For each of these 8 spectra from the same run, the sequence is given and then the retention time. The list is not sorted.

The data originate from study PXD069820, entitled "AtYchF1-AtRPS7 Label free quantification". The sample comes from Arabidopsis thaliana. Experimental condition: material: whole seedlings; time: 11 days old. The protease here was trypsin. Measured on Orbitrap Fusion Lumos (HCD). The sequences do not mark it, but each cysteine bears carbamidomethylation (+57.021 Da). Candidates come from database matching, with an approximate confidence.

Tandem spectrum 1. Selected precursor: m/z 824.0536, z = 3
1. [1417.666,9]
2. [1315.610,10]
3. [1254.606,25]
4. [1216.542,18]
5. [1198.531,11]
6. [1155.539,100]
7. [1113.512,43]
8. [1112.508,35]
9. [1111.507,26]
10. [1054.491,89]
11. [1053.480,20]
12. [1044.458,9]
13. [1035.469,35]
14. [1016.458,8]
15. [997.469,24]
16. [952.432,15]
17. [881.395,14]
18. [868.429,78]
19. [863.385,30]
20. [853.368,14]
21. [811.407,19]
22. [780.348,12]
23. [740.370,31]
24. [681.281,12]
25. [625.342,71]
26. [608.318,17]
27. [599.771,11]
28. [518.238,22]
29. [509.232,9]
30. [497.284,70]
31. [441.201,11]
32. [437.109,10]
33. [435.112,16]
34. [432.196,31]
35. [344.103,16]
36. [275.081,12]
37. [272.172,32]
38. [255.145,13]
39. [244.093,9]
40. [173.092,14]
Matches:
1. ATPGHTAGCVTYVTGEGADQPQPR 99%
Marked peaks: 173.09 -> b2 | 244.09 -> internal-DQ | 255.15 -> y2-NH3 | 272.17 -> y2 | 497.28 -> y4 | 518.24 -> b11-H2O 2+ | 599.77 -> b12-H2O 2+ | 608.32 -> y5-NH3 | 625.34 -> y5 | 740.37 -> y6 | 811.41 -> y7 | 853.37 -> b9 | 868.43 -> y8 | 952.43 -> b10 | 997.47 -> y9 | 1035.47 -> b11-H2O | 1053.48 -> b11 | 1054.49 -> y10 | 1155.54 -> y11 | 1198.53 -> b12-H2O | 1216.54 -> b12 | 1254.61 -> y12 | 1315.61 -> b13 | 1417.67 -> y13
Retention time: 20.9 min

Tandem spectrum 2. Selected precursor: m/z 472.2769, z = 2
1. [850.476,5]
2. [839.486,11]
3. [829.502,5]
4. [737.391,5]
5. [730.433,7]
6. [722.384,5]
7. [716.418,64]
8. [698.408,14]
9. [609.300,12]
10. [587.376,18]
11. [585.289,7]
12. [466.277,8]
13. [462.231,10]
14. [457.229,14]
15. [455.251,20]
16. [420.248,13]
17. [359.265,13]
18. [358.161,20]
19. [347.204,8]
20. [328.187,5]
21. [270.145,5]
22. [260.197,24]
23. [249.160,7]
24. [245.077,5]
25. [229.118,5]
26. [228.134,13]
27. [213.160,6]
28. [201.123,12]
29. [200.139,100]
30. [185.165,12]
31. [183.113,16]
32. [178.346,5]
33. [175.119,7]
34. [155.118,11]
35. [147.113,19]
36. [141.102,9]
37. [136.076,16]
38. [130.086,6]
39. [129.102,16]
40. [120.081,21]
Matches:
1. NIEDIVLK 99%
Marked peaks: 129.10 -> y1-H2O | 130.09 -> y1-NH3 | 147.11 -> y1 | 185.17 -> internal-IV-CO | 200.14 -> a2 | 201.12 -> internal-DI-CO | 213.16 -> internal-IV | 228.13 -> b2 | 229.12 -> internal-DI | 245.08 -> internal-ED | 260.20 -> y2 | 328.19 -> internal-DIV | 358.16 -> internal-IED | 359.27 -> y3 | 457.23 -> internal-EDIV | 585.29 -> b5 | 587.38 -> y5 | 698.41 -> y6-H2O | 716.42 -> y6 | 829.50 -> y7
Retention time: 38.1 min

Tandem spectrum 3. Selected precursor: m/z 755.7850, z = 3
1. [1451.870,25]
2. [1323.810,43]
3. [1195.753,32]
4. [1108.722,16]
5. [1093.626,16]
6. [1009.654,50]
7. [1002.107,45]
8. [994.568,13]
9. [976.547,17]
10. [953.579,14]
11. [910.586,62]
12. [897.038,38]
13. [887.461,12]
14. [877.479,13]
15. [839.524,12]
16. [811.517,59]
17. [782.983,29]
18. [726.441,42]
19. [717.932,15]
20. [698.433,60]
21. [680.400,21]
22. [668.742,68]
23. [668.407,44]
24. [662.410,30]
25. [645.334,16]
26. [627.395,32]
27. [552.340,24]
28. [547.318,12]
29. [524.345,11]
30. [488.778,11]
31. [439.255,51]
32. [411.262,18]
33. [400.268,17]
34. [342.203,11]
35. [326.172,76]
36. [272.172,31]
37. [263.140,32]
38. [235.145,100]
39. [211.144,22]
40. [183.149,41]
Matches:
1. YVPLDLLQGASVVVLANLKPR 99%
Marked peaks: 183.15 -> internal-PL-CO | 211.14 -> internal-PL | 235.15 -> a2 | 263.14 -> b2 | 272.17 -> y2 | 326.17 -> internal-PLD | 342.20 -> internal-LDL | 400.27 -> y3 | 439.26 -> internal-PLDL | 552.34 -> internal-PLDLL | 627.40 -> y5 | 662.41 -> y13 2+ | 668.41 -> y19 3+ | 668.74 -> y19 3+ isotope | 680.40 -> internal-PLDLLQ | 698.43 -> y6 | 717.93 -> y14-NH3 2+ | 726.44 -> y14 2+ | 782.98 -> y15 2+ | 811.52 -> y7 | 839.52 -> y16 2+ | 897.04 -> y17 2+ | 910.59 -> y8 | 953.58 -> y18 2+ | 1002.11 -> y19 2+ | 1009.65 -> y9 | 1108.72 -> y10 | 1195.75 -> y11 | 1323.81 -> y13 | 1451.87 -> y14
Retention time: 62.4 min

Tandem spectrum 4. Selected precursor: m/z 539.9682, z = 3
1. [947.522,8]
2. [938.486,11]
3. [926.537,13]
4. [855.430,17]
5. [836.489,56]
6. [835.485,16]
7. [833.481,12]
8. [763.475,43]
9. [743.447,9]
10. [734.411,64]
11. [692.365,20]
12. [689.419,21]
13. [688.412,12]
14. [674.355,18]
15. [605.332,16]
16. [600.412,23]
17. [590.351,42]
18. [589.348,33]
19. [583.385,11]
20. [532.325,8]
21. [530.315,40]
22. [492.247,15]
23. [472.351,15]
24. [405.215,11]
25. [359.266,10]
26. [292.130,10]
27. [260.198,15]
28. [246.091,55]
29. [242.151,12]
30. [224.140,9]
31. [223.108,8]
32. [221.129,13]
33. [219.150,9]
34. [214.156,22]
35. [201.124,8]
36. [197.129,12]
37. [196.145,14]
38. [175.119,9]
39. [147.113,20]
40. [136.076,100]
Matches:
1. KTFDLSYYQLVLK 99%
Marked peaks: 136.08 -> imm(Y) | 147.11 -> y1 | 260.20 -> y2 | 359.27 -> y3 | 405.22 -> internal-YQL | 472.35 -> y4 | 492.25 -> b4 | 583.39 -> y5-NH3 | 600.41 -> y5 | 605.33 -> b5 | 674.36 -> b6-H2O | 692.37 -> b6 | 763.48 -> y6 | 855.43 -> b7 | 926.54 -> y7
Apparently also in the isolation window: QIFVGPFLR, 2+, precursor 538.82. Ions: 175.12 -> y1 | 242.15 -> b2 | 532.33 -> y4 | 589.35 -> y5 | 688.41 -> y6 | 835.49 -> y7
Retention time: 52.2 min

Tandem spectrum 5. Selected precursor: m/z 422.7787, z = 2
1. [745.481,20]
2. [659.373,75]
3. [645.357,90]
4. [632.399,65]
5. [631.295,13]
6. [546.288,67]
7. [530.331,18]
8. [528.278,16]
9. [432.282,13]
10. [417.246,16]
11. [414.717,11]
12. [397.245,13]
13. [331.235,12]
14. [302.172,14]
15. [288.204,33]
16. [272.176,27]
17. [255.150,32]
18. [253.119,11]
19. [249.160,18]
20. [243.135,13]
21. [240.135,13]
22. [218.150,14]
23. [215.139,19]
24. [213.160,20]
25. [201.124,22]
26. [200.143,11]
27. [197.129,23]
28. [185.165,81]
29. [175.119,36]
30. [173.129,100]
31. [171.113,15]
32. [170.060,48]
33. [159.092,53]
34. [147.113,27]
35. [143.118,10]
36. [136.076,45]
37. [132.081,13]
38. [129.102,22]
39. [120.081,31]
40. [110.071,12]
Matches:
1. VLSLTLAK 99%
Marked peaks: 129.10 -> y1-H2O | 147.11 -> y1 | 185.17 -> a2 | 201.12 -> y2-NH3 | 213.16 -> b2 | 218.15 -> y2 | 302.17 -> internal-SLT | 331.24 -> y3 | 432.28 -> y4 | 632.40 -> y6 | 745.48 -> y7
Retention time: 33.8 min

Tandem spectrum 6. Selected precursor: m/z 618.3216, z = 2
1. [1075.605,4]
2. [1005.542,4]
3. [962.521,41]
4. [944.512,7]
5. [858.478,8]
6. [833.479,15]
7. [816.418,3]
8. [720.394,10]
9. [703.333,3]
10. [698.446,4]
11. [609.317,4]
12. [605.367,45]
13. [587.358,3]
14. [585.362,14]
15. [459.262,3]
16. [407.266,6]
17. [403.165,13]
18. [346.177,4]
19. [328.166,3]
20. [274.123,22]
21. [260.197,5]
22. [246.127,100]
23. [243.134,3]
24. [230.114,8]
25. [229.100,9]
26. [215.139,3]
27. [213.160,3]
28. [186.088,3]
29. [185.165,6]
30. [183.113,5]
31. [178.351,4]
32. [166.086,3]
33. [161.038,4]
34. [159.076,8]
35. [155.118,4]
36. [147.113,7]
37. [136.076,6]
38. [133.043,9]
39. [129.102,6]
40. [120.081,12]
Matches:
1. CIELDPTFLK 99%
Marked peaks: 120.08 -> imm(F) | 129.10 -> y1-H2O | 133.04 -> a1 | 147.11 -> y1 | 215.14 -> internal-IE-CO | 243.13 -> internal-IE | 246.13 -> a2 | 260.20 -> y2 | 274.12 -> b2 | 328.17 -> internal-PTF-H2O | 346.18 -> internal-PTF | 403.17 -> b3 | 407.27 -> y3 | 459.26 -> internal-PTFL | 587.36 -> y5-H2O | 605.37 -> y5 | 609.32 -> p-H2O 2+ | 720.39 -> y6 | 833.48 -> y7 | 944.51 -> y8-H2O | 962.52 -> y8 | 1075.61 -> y9
Retention time: 50.5 min

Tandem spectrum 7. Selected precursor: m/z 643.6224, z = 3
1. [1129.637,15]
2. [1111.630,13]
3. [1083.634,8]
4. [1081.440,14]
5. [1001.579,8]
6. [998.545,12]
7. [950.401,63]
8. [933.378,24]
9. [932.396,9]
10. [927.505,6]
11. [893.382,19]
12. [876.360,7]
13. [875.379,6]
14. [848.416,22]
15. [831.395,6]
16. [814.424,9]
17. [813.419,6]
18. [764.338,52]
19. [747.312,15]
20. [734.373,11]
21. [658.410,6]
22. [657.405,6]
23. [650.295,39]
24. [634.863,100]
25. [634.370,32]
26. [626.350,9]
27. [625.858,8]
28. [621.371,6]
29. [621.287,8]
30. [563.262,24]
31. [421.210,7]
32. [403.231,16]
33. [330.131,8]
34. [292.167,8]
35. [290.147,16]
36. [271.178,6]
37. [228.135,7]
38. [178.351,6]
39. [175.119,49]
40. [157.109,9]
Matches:
1. YKEAELNMGENSCIDR 99%
Marked peaks: 157.11 -> y1-H2O | 175.12 -> y1 | 228.14 -> internal-LN | 290.15 -> y2 | 292.17 -> b2 | 330.13 -> internal-EAE | 403.23 -> y3 | 421.21 -> b3 | 563.26 -> y4 | 621.29 -> b5 | 650.30 -> y5 | 734.37 -> b6 | 747.31 -> y6-NH3 | 764.34 -> y6 | 831.40 -> b7-NH3 | 848.42 -> b7 | 876.36 -> y7-NH3 | 893.38 -> y7 | 932.40 -> y8-H2O | 933.38 -> y8-NH3 | 950.40 -> y8 | 1081.44 -> y9
Retention time: 23.2 min

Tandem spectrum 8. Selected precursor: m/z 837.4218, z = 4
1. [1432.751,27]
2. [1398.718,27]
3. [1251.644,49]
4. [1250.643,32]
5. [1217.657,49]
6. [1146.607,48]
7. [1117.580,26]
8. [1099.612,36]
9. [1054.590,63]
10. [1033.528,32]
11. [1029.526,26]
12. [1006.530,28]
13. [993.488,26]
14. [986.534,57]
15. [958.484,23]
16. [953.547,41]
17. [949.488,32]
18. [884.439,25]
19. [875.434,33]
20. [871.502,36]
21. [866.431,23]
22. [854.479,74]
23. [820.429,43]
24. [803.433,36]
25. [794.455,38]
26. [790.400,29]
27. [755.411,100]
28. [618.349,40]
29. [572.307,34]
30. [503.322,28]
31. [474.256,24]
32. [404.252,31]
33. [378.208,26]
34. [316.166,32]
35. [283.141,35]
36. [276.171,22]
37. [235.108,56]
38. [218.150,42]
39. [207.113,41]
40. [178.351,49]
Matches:
1. FSVNGKPIYHFMGTSTFSQYTVVHDVSVAK 99%
Marked peaks: 207.11 -> a2 | 218.15 -> y2 | 235.11 -> b2 | 316.17 -> b3-H2O | 378.21 -> y7 2+ | 404.25 -> y4 | 503.32 -> y5 | 572.31 -> b10 2+ | 618.35 -> y6 | 755.41 -> y7 | 790.40 -> b14 2+ | 854.48 -> y8 | 875.43 -> b16-H2O 2+ | 884.44 -> b16 2+ | 953.55 -> y9 | 1006.53 -> b9 | 1054.59 -> y10 | 1217.66 -> y11 | 1432.75 -> y13
Retention time: 48.4 min